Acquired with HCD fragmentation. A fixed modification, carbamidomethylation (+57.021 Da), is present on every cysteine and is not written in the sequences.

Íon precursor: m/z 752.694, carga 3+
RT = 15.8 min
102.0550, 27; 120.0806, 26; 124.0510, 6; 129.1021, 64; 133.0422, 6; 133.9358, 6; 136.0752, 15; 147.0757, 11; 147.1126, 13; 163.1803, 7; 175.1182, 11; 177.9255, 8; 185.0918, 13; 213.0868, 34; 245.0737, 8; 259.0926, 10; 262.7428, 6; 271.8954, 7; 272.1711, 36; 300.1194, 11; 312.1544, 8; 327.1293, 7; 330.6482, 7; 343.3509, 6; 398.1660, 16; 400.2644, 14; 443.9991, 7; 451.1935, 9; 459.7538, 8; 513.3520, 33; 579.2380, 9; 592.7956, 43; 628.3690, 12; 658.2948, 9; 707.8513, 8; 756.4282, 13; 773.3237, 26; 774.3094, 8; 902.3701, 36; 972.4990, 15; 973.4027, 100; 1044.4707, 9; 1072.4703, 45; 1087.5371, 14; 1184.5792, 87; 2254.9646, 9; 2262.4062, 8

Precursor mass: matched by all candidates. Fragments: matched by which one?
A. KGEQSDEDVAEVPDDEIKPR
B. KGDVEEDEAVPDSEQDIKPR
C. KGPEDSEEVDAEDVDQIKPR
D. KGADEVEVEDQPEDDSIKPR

B, KGDVEEDEAVPDSEQDIKPR.

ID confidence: 99%
Ion assignments:
175.1182 y1
272.1711 y2
400.2644 y3
513.3520 y4
628.3690 y5
756.4282 y6
972.4990 y8
1087.5371 y9
1184.5792 y10
592.7956 y10 2+
658.2948 b6
773.3237 b7
902.3701 b8
973.4027 b9
1072.4703 b10
1044.4707 a10
185.0918 int. PD-CO
213.0868 int. PD
245.0737 int. ED
259.0926 int. EE
312.1544 int. VPD
102.0550 imm(E)